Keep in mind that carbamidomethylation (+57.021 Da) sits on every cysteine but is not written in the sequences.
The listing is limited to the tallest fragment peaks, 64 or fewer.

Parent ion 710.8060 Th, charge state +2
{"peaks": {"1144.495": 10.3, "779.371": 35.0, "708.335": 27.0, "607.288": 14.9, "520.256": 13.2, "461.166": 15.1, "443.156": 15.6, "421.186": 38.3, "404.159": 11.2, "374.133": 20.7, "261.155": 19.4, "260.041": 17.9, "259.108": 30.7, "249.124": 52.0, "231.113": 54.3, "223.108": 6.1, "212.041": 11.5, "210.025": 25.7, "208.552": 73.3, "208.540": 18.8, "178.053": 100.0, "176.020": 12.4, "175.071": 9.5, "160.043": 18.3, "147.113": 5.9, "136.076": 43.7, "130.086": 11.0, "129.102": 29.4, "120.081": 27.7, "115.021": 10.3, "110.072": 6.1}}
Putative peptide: EFDSYATSVCNK 99%
Molecular formula: C60H89N15O23S
Explained intensity: 52%
Observed mass: 1419.597 Da
Residues whose order the peaks leave open: E1-F2, D3-Y5
Ion assignments: imm. F (120.081) | y1-H2O (129.102) | y1-NH3 (130.086) | imm. Y (136.076) | y1 (147.113) | a2 (249.124) | b2-H2O (259.108) | y2 (261.155) | b3-H2O (374.133) | y3-NH3 (404.159) | y3 (421.186) | b4-H2O (461.166) | y4 (520.256) | y5 (607.288) | y6 (708.335) | y7 (779.371) | y10 (1144.495)

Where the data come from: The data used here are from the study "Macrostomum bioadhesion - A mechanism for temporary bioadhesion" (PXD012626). Derived from Macrostomum lignano. Conditions of this sample: strain: DV1; material: adhesive footprints. The digesting enzyme was trypsin. The instrument in this experiment was Q Exactive; ions were fragmented by HCD.